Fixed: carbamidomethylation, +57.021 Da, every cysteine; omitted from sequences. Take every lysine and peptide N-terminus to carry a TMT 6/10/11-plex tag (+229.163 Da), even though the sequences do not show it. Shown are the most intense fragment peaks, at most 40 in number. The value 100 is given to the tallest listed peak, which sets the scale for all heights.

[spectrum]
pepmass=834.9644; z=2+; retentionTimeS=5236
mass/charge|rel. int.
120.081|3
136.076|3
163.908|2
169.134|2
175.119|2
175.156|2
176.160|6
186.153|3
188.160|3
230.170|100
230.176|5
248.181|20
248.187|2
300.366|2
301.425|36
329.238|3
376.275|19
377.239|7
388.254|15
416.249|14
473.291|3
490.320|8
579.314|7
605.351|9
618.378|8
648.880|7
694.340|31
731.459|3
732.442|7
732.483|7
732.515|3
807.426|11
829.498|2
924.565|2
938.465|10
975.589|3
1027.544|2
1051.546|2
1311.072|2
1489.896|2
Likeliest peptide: WYDLMIQNK
Reliability: 99%
Mods: only the fixed ones
Monoisotopic mass: 1667.9111 Da
Intensity explained: 62%
Backbone bonds with an ion: 8 of 8
From protein: Succinate-semialdehyde dehydrogenase, mitochondrial (Aldh5a1, Q8BWF0)
Taxon: Mus musculus
Residues the ladder does not order: none
Identified fragments: 136.076 imm(Y) | 230.170 cleaved tag | 376.275 y1 | 388.254 a1 | 416.249 b1 | 473.291 y2-NH3 | 490.320 y2 | 579.314 b2 | 618.378 y3 | 694.340 b3 | 731.459 y4 | 807.426 b4 | 938.465 b5 | 975.589 y6 | 1051.546 b6

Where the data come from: Origin (species): Mus musculus. The sample: run type: fraction series; material: hippocampus; time: 12 months of age; extract: RIPA-insoluble fraction (8 M urea, 2% SDS); tmt mix: wild type and N40K transgenic; fraction: 32. Protease for the digest: trypsin. Note that the data were acquired on Q Exactive HF with HCD fragmentation.